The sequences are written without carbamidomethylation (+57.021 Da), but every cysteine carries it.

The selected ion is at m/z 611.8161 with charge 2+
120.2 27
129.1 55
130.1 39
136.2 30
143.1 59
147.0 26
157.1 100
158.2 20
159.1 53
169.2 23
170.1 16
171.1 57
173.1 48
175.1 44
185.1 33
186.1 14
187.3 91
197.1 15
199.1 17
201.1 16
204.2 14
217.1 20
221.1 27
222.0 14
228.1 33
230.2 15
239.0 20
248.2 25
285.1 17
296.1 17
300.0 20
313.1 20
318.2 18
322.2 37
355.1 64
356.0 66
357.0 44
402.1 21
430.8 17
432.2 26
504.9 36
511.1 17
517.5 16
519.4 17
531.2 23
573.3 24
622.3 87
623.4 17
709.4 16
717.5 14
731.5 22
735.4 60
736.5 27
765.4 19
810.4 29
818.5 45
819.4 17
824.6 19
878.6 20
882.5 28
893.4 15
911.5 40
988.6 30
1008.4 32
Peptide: GLGLM[Oxidation]IGNEFR
Confidence in the match: near certain, 99%
Competing matches: none close
Molecular formula: C53H87N15O16S; Theoretical neutral mass: 1221.6176 Da; Precursor mass error: +0.0 ppm; Backbone bonds with an ion: 7 of 10; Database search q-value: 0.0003; Measured neutral mass: 1221.618 Da
Interpreted peaks:
120.2 27 ?
129.1 55 ?
130.1 39 ?
136.2 30 ?
143.1 59 a2
147.0 26 ?
157.1 100 y1-H2O
158.2 20 ?
159.1 53 ?
169.2 23 ?
170.1 16 ?
171.1 57 b2
173.1 48 ?
175.1 44 y1
185.1 33 ?
186.1 14 ?
187.3 91 ?
197.1 15 ?
199.1 17 ?
201.1 16 ?
204.2 14 ?
217.1 20 ?
221.1 27 ?
222.0 14 ?
228.1 33 b3
230.2 15 ?
239.0 20 ?
248.2 25 ?
285.1 17 ?
296.1 17 ?
300.0 20 ?
313.1 20 a4
318.2 18 ?
322.2 37 y2
355.1 64 ?
356.0 66 ?
357.0 44 ?
402.1 21 ?
430.8 17 ?
432.2 26 ?
504.9 36 ?
511.1 17 ?
517.5 16 ?
519.4 17 ?
531.2 23 ?
573.3 24 ?
622.3 87 y5
623.4 17 y5+i
709.4 16 ?
717.5 14 ?
731.5 22 ?
735.4 60 y6
736.5 27 y6+i
765.4 19 ?
810.4 29 ?
818.5 45 ?
819.4 17 ?
824.6 19 ?
878.6 20 ?
882.5 28 y7
893.4 15 ?
911.5 40 ?
988.6 30 ?
1008.4 32 ?

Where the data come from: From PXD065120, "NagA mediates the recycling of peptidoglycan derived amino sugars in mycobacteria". Sample origin: Mycolicibacterium smegmatis. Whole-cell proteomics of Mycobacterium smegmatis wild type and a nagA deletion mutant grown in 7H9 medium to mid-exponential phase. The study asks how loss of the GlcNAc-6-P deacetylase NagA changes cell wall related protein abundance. Sample conditions: material: whole cells; medium: Middlebrook 7H9; time: mid-exponential phase (OD600 0.8); genotype: nagA deletion mutant. Digestion enzyme: trypsin. Note that the instrument was Orbitrap Fusion. Fragment m/z values are accurate only to about 0.5.